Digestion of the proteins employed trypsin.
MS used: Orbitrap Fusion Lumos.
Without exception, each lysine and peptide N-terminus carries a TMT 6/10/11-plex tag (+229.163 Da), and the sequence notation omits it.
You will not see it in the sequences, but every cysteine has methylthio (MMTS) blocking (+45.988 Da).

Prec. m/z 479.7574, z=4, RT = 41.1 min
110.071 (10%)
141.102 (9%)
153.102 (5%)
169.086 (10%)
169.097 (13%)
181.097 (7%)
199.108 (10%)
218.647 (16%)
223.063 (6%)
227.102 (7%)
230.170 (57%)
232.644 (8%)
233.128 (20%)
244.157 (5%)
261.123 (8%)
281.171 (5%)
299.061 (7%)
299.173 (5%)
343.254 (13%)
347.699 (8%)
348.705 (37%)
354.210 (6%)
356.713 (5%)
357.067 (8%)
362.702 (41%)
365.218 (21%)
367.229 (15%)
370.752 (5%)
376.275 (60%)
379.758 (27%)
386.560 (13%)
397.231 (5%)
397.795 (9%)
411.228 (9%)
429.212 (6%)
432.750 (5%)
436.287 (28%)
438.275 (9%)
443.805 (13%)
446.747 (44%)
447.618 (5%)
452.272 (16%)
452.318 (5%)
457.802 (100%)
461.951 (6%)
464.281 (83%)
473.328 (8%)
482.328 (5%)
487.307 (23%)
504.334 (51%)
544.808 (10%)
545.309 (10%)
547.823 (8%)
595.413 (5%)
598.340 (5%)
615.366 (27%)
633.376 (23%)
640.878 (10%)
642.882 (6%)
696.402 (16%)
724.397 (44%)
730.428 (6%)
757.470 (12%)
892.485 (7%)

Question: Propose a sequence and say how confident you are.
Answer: PHPYPALT(+79.97)PEQK
P(correct): 0.99
Alternatives: none close

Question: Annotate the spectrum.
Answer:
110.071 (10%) immonium H
141.102 (9%) int(PA-CO)
153.102 (5%) ?
169.086 (10%) ?
169.097 (13%) int(PA)
181.097 (7%) ?
199.108 (10%) int(PE-CO)
218.647 (16%) ?
223.063 (6%) ?
227.102 (7%) int(PE)
230.170 (57%) intact tag
232.644 (8%) b2²⁺
233.128 (20%) int(PY-CO)
244.157 (5%) y2-NH3²⁺
261.123 (8%) int(PY)
281.171 (5%) b3²⁺
299.061 (7%) ?
299.173 (5%) ?
343.254 (13%) ?
347.699 (8%) ?
348.705 (37%) ?
354.210 (6%) ?
356.713 (5%) y4-H2O²⁺
357.067 (8%) ?
362.702 (41%) b4²⁺
365.218 (21%) ?
367.229 (15%) ?
370.752 (5%) ?
376.275 (60%) y1
379.758 (27%) ?
386.560 (13%) ?
397.231 (5%) ?
397.795 (9%) ?
411.228 (9%) b5²⁺
429.212 (6%) int(PYPA)
432.750 (5%) ?
436.287 (28%) a2
438.275 (9%) ?
443.805 (13%) ?
446.747 (44%) b6²⁺
447.618 (5%) ?
452.272 (16%) ?
452.318 (5%) ?
457.802 (100%) ?
461.951 (6%) ?
464.281 (83%) b2
473.328 (8%) ?
482.328 (5%) ?
487.307 (23%) y2-NH3
504.334 (51%) y2
544.808 (10%) b8-H3PO4²⁺
545.309 (10%) b8-H3PO4²⁺+i
547.823 (8%) y8-H3PO4²⁺
595.413 (5%) ?
598.340 (5%) ?
615.366 (27%) y3-H2O
633.376 (23%) y3
640.878 (10%) ?
642.882 (6%) ?
696.402 (16%) a4
724.397 (44%) b4
730.428 (6%) y4
757.470 (12%) ?
892.485 (7%) b6

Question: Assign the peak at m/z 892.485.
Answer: mz=892.485; ion=b6; description=the first 6 residues (PHPYPA), charge 1+

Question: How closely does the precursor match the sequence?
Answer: Expected m/z 479.7575; deviation -0.3 ppm.

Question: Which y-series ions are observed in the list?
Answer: y1, y2, y3 and y4.